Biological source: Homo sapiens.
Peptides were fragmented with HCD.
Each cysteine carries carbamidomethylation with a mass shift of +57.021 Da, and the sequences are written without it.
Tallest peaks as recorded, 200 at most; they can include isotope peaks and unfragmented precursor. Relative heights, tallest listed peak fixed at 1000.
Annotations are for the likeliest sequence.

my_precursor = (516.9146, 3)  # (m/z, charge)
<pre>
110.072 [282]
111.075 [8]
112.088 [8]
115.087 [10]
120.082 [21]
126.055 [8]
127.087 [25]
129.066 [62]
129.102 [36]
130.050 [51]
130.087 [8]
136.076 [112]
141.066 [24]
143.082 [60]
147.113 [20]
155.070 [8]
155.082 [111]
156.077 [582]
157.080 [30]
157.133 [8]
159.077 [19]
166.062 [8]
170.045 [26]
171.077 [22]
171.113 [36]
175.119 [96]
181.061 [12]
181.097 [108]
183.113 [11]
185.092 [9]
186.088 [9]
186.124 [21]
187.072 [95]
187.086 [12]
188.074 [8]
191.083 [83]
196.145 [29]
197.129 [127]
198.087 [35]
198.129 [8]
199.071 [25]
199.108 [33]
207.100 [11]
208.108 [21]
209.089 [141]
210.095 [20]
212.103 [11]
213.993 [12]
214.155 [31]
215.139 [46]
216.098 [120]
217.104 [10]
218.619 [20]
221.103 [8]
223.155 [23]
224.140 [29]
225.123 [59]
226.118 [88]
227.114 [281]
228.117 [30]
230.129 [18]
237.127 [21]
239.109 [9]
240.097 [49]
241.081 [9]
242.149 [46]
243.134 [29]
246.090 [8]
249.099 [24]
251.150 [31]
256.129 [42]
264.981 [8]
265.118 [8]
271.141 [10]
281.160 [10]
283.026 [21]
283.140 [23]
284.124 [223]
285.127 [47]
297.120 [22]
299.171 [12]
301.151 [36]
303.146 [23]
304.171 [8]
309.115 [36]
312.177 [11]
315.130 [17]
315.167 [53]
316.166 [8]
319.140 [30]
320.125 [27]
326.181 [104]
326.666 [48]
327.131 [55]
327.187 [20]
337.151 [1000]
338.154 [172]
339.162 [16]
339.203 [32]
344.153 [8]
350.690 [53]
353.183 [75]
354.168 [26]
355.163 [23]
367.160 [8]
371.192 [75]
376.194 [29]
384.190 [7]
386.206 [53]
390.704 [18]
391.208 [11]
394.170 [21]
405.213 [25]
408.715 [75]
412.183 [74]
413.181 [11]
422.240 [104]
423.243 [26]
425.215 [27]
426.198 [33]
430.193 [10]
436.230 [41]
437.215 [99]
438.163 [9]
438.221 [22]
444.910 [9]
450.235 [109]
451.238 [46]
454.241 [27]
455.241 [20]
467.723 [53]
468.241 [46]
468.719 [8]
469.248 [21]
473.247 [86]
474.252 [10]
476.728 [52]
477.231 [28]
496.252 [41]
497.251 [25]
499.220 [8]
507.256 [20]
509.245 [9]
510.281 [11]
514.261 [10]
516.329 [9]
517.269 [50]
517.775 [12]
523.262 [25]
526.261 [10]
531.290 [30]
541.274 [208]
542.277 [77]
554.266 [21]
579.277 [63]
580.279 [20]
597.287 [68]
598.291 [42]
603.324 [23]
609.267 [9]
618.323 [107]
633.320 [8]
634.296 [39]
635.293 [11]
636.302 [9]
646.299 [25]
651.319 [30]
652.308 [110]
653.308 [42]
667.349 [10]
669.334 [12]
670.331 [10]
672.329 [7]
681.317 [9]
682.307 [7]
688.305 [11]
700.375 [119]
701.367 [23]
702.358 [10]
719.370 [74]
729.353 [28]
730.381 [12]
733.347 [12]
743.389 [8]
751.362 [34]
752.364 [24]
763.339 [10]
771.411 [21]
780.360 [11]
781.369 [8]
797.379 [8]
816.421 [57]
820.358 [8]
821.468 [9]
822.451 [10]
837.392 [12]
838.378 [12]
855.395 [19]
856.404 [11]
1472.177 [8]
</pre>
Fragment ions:
* 156.077 = y1 +H
* 227.114 = y2 +A
* 326.181 = y3 +V
* 454.241 = y4 +Q
* 541.274 = y5 +S
* 271.141 = y5++
* 669.334 = y6 +Q
* 855.395 = y8 +GE
* 476.728 = y9++ +P
* 355.163 = b3 +EPQ
* 468.241 = b4 +L
* 597.287 = b5 +E
* 751.362 = b7 +PG
* 436.230 = y4-H2O
* 437.215 = y4-NH3
* 523.262 = y5-H2O
* 651.319 = y6-H2O
* 652.308 = y6-NH3
* 780.360 = y7-H2O
* 837.392 = y8-H2O
* 467.723 = y9-H2O++
* 209.089 = b2-H2O
* 337.151 = b3-H2O
* 450.235 = b4-H2O
* 579.277 = b5-H2O
* 733.347 = b7-H2O
* 199.108 = a2
* 127.087 = internal PG-CO
* 155.082 = internal PG
* 159.077 = internal GE-CO
* 171.113 = internal VA
* 187.072 = internal GE
* 198.087 = internal QS-H2O
* 214.155 = internal QL-CO
* 215.139 = internal LE-CO
* 216.098 = internal QS
* 225.123 = internal LE-H2O
* 226.118 = internal PQ
* 242.149 = internal QL
* 243.134 = internal LE
* 284.124 = internal EPG
* 297.120 = internal GEQ-H2O
* 299.171 = internal QVA
* 315.130 = internal GEQ
* 315.167 = internal SQV
* 339.203 = internal PQL
* 353.183 = internal QLE-H2O
* 371.192 = internal QLE
* 386.206 = internal SQVA
* 412.183 = internal PGEQ
* 110.072 = imm. H
* 111.075 = imm. H 13C
* 157.080 = y1 13C
* 188.074 = internal GE 13C
* 210.095 = b2-H2O 13C
* 217.104 = internal QS 13C
* 228.117 = y2 13C
* 285.127 = internal EPG 13C
* 327.187 = y3 13C
* 338.154 = b3-H2O 13C
* 438.221 = y4-NH3 13C
* 451.238 = b4-H2O 13C
* 469.248 = b4 13C
* 477.231 = y9++ 13C
* 542.277 = y5 13C
* 580.279 = b5-H2O 13C
* 598.291 = b5 13C
* 653.308 = y6-NH3 13C
* 670.331 = y6 13C
* 752.364 = b7 13C
* 781.369 = y7-H2O 13C
* 856.404 = y8 13C
Interpretation: EPQLEPGEQSQVAH [99%]
Mods: none
Formula: C65H101N19O25
Calculated monoisotopic mass: 1547.7216 Da
Precursor error: +0.2 ppm
Backbone bonds with an ion: 11 of 13